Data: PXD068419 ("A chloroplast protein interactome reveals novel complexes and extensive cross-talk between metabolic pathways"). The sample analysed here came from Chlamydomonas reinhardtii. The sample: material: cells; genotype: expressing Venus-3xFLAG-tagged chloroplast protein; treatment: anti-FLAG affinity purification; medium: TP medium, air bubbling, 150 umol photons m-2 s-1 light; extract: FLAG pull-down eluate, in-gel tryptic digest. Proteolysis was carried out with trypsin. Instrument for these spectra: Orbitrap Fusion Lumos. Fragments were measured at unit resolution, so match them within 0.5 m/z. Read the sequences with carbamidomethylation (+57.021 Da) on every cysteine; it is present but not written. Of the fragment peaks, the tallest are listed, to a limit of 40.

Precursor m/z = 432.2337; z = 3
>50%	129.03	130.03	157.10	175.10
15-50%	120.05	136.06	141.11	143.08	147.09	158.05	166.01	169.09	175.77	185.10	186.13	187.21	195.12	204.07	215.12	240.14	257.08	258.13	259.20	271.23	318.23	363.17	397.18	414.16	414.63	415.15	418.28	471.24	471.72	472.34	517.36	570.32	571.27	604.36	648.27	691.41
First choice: ALAPNHSSVAATR
How sure: 99%
Modifications: none
Precursor error: +0.2 ppm
Intensity explained: 33%
Bond coverage: 6 of 12
Protein match: HECT-type E3 ubiquitin transferase (CHLRE_01g012450v5, A0A2K3E5J0)
Position in protein: 1052-1064
Species: Chlamydomonas reinhardtii
Residues whose order the peaks leave open: A1-L2, A3-P4, H6-S8, A10-T12
Fragment assignments:
157.10 y1-H2O or a2
175.10 y1
185.10 b2
259.20 y2-NH3 or y5 2+
414.63 y8 2+
418.28 y4
471.72 y9 2+
517.36 y5
604.36 y6 or b6
691.41 y7 or b7